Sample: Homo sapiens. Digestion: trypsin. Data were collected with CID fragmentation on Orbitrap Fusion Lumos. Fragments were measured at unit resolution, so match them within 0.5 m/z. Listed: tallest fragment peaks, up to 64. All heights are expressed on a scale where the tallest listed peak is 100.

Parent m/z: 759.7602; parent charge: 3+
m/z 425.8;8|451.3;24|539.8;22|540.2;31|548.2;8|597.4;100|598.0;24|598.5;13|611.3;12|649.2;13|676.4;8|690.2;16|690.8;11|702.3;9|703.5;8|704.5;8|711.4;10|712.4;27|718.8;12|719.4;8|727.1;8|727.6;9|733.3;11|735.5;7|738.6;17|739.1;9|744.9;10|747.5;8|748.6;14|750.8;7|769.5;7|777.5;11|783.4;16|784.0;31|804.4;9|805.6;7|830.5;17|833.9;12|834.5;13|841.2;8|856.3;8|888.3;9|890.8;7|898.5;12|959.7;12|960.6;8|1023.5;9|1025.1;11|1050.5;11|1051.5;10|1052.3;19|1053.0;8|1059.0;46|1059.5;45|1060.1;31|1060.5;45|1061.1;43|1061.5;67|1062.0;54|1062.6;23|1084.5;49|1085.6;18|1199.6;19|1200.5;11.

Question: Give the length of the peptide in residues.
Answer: 11 residues in total.

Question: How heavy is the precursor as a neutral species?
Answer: In daltons, 2276.259, from (m/z − 1.00728) × 3.

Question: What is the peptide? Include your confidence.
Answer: (+304.21)-K(+304.21)ILDDWGETC(+57.02)K(+304.21) [99%]

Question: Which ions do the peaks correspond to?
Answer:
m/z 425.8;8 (b2(2+))|451.3;24 (y1)|539.8;22 (?)|540.2;31 (b4(2+))|548.2;8 (?)|597.4;100 (b5(2+))|598.0;24 (?)|598.5;13 (?)|611.3;12 (y2)|649.2;13 (?)|676.4;8 (?)|690.2;16 (?)|690.8;11 (b6(2+))|702.3;9 (?)|703.5;8 (?)|704.5;8 (?)|711.4;10 (?)|712.4;27 (y3)|718.8;12 (b7(2+))|719.4;8 (?)|727.1;8 (?)|727.6;9 (?)|733.3;11 (?)|735.5;7 (?)|738.6;17 (?)|739.1;9 (?)|744.9;10 (?)|747.5;8 (?)|748.6;14 (?)|750.8;7 (?)|769.5;7 (?)|777.5;11 (?)|783.4;16 (b8(2+))|784.0;31 (?)|804.4;9 (?)|805.6;7 (?)|830.5;17 (?)|833.9;12 (?)|834.5;13 (b9(2+))|841.2;8 (?)|856.3;8 (?)|888.3;9 (?)|890.8;7 (?)|898.5;12 (y5)|959.7;12 (?)|960.6;8 (?)|1023.5;9 (?)|1025.1;11 (?)|1050.5;11 (?)|1051.5;10 (?)|1052.3;19 (?)|1053.0;8 (?)|1059.0;46 (?)|1059.5;45 (?)|1060.1;31 (?)|1060.5;45 (?)|1061.1;43 (?)|1061.5;67 (?)|1062.0;54 (?)|1062.6;23 (?)|1084.5;49 (y6)|1085.6;18 (y6+i)|1199.6;19 (y7)|1200.5;11 (y7+i).